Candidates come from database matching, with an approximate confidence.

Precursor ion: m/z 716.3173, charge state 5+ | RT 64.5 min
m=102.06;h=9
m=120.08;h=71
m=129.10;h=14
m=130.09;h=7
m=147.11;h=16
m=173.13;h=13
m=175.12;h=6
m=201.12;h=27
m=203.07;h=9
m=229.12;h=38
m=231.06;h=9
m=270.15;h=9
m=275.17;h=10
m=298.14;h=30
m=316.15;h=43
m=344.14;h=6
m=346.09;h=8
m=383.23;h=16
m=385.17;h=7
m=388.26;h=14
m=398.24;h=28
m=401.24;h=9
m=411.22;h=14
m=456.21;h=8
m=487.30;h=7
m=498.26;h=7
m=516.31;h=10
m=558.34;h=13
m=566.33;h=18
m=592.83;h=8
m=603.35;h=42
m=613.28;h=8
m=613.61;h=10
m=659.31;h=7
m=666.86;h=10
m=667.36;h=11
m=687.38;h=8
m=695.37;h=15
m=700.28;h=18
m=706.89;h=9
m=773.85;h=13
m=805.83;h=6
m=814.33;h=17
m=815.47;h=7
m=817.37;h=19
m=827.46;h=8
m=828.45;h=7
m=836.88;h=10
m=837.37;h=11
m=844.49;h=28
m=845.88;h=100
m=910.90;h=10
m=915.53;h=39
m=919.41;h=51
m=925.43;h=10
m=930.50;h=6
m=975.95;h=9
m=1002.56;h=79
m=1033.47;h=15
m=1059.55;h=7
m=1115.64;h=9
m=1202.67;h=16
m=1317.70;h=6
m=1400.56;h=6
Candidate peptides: {"KPATPAEDDEDDDIDLFGSDNEEEDKEAAQLR": "near certain"}
Calculated monoisotopic mass: 3576.5500 Da; Backbone bonds with an ion: 19 of 31; Protein: Elongation factor 1-delta (EEF1D, P29692); Position in protein: 144-175; Taxon: Homo sapiens
Fragment annotation: 845.88 = y15²⁺; 120.08 = immonium F; 919.41 = y16²⁺; 229.12 = int. DI; 298.14 = int. PAE; 398.24 = b4; 201.12 = int. DI-CO; 817.37 = y14²⁺; 700.28 = b13²⁺; 566.33 = b6; 814.33 = b15²⁺; 1033.47 = y18²⁺; 695.37 = b7; 558.34 = y5; 773.85 = y13²⁺; 837.37 = y15-NH3²⁺; 925.43 = b9; 613.61 = y16³⁺ iso1; 910.90 = y16-NH3²⁺; 836.88 = y15-H2O²⁺; 231.06 = int. DD; 270.15 = int. PAT; 975.95 = y17²⁺; 102.06 = immonium E; 203.07 = int. SD; 687.38 = y6; 346.09 = int. DDD; 613.28 = y16³⁺; 659.31 = y11²⁺; 815.47 = y7; 487.30 = y4; 1059.55 = y9; 344.14 = int. DDI; 805.83 = b15-NH3²⁺; 175.12 = y1; 930.50 = y8

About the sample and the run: The sample was taken from Homo sapiens. Conditions of this sample: material: bladder tissue; method: LC-MS/MS, Q Exactive HF. The proteins were cleaved with trypsin. Which fragmentation method? HCD.